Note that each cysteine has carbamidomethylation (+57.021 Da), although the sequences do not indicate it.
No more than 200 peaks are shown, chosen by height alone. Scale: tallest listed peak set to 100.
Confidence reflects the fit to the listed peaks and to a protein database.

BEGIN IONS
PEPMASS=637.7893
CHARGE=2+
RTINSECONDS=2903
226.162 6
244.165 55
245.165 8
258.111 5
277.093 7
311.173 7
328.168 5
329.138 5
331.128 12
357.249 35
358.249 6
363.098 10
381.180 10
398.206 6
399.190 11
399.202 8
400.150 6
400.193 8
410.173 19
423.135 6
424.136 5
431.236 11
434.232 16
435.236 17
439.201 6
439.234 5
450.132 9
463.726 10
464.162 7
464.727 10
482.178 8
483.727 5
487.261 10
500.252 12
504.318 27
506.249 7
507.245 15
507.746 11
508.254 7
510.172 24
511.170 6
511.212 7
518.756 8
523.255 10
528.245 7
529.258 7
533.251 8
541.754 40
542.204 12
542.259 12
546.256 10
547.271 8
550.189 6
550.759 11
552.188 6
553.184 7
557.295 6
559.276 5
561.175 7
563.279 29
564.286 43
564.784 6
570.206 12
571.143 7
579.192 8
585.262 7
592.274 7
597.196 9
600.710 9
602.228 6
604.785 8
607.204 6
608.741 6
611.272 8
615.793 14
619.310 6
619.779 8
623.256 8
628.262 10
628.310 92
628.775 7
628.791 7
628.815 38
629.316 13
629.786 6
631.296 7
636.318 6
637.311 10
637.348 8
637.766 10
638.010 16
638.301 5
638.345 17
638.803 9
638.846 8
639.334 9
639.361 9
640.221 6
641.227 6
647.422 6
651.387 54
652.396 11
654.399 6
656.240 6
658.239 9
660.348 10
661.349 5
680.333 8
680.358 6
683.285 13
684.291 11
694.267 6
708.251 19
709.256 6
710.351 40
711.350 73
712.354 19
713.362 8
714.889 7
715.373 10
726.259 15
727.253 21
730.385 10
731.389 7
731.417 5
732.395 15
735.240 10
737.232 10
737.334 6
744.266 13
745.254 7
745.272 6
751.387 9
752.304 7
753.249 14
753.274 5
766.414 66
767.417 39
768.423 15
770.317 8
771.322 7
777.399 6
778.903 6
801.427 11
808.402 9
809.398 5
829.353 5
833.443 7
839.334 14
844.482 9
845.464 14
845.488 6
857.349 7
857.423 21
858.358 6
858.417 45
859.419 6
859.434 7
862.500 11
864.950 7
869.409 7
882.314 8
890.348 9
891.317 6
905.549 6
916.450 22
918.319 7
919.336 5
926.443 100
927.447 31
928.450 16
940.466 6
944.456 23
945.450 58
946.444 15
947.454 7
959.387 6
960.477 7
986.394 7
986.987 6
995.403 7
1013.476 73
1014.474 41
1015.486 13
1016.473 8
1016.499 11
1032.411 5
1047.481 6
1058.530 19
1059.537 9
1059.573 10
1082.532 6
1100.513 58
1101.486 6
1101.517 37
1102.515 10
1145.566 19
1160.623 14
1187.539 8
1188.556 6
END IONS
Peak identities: y2 at 244.165, y3 at 357.249, y4 at 504.318, y5 at 651.387, y6 at 766.414, y7 at 926.443, y7^2+ at 463.726, y8 at 1013.476, y8^2+ at 507.245, y9 at 1100.513, y9^2+ at 550.759, y10 at 1187.539, y9-H2O^2+ at 541.754, b4-H2O at 331.128, b7-H2O at 753.249, parent-H2O^2+ at 628.791, int SCD at 363.098, int DFF at 410.173, int CDF at 423.135, int SSCD at 450.132, int DFFL at 523.255, y3 13C at 358.249, y8^2+ 13C at 507.746, y9-H2O^2+ 13C at 542.259, y5 13C at 652.396, y6 13C at 767.417, y6 13C2 at 768.423, y7 13C at 927.447, y7 13C2 at 928.450, y8 13C at 1014.474, y8 13C2 at 1015.486, y9 13C at 1101.517, y9 13C2 at 1102.515
Best match: SSSSCDFFLPK
Posterior probability: 0.99
Alternatives: nothing close
Modified residues: only the fixed ones; Precursor error: -0.7 ppm; Matched intensity: 33%; Cleavages seen: 9 of 10; Source protein: Tudor domain-containing protein (EDS130_LOCUS5754, A0A815STF6); Position in protein: 58-68; Measured neutral mass: 1273.564 Da

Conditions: The sample is from Adineta vaga. Enzymatic digestion was performed using trypsin. Instrument | timsTOF Pro.